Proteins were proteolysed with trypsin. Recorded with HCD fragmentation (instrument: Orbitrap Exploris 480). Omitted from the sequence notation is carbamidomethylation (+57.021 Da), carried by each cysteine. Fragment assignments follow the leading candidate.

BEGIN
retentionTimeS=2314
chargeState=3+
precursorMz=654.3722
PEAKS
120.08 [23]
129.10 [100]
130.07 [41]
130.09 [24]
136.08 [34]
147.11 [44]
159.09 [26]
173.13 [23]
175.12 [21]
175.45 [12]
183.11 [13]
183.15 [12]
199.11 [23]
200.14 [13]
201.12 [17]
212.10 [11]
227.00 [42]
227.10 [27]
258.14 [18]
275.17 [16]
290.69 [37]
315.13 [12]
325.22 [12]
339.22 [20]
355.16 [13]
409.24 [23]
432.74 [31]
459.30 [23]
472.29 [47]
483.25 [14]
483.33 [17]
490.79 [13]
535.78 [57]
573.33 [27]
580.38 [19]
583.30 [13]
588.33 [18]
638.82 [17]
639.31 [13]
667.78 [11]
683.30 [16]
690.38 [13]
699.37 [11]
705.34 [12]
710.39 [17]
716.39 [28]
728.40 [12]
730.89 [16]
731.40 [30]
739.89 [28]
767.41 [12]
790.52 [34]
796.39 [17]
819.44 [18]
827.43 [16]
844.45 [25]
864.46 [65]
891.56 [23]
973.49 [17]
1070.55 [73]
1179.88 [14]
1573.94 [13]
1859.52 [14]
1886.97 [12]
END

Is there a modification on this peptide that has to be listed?
No, there is none to report.

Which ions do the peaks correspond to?
y1 = 147.11; y2 = 275.17; y4 = 459.30; y5 = 588.33; y6 = 716.39; y7 = 844.45; y8 = 973.49; y9 = 1070.55; y9²⁺ = 535.78; y13²⁺ = 739.89; b2 = 200.14; b5 = 483.33; b6 = 580.38; b6²⁺ = 290.69; b7²⁺ = 339.22; b8 = 790.52; b9 = 891.56; y1-H2O = 129.10; y1-NH3 = 130.09; y2-NH3 = 258.14; y6-NH3 = 699.37; y7-NH3 = 827.43; y13-H2O²⁺ = 730.89; y13-NH3²⁺ = 731.40; b2-NH3 = 183.11; internal TP = 199.11; internal PE = 227.10; internal PEQ = 355.16; internal PPLT = 409.24; internal PEQQEA = 683.30

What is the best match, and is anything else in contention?
AKLGLPPLTPEQQEALQK - 99%

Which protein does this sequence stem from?
Poly(U)-binding-splicing factor PUF60 (PUF60, Q9UHX1), residues 52 to 69.

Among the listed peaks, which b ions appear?
b2, b5, b6, b7, b8 and b9.

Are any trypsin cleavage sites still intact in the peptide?
1 altogether: after K2.